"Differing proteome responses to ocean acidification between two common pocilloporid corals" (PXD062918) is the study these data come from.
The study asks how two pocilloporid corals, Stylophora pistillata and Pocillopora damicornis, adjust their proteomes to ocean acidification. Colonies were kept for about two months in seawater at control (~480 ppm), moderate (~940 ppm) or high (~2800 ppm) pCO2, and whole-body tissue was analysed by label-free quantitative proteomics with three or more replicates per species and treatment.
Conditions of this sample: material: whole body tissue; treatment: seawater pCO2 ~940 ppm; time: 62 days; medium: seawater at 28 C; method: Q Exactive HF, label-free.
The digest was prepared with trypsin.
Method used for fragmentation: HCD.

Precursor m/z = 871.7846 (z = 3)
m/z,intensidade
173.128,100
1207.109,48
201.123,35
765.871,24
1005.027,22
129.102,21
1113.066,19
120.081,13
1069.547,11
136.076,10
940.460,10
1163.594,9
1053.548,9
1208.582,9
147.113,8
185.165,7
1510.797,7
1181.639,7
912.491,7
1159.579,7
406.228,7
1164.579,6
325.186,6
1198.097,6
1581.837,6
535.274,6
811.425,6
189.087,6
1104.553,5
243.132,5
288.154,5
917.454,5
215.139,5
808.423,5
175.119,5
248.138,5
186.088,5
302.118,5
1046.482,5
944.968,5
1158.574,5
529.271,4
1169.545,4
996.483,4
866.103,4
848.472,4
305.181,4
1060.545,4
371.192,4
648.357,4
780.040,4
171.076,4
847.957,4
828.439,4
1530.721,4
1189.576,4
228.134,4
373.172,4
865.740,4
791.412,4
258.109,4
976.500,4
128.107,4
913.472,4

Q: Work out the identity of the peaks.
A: a2 173.128, y22++ 1207.109, b2 201.123, y18++ 1005.027, y1-H2O 129.102, y20++ 1113.066, y19++ 1069.547, immonium Y 136.076, y8 940.460, y21++ 1163.594, y9 1053.548, y1 147.113, y13 1510.797, y10 1181.639, y16++ 912.491, y4 406.228, y22-H2O++ 1198.097, y14 1581.837, y5 535.274, y7 811.425, internal-ST 189.087, b20++ 1104.553, internal-EL 243.132, b3 288.154, internal-EL-CO 215.139, internal-GQ 186.088, parent-NH3+++ 866.103, y3 305.181, y19-H2O++ 1060.545, b4-H2O 371.192, y6 648.357, internal-ST-H2O 171.076, y15++ 847.957, b16-H2O++ 828.439, b22-H2O++ 1189.576, y14++ 791.412, internal-QE 258.109, y17++ 976.500

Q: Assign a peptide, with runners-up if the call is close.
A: {"TVSTSEGQELASELKIEYIETSAK": "fairly high, 90%"}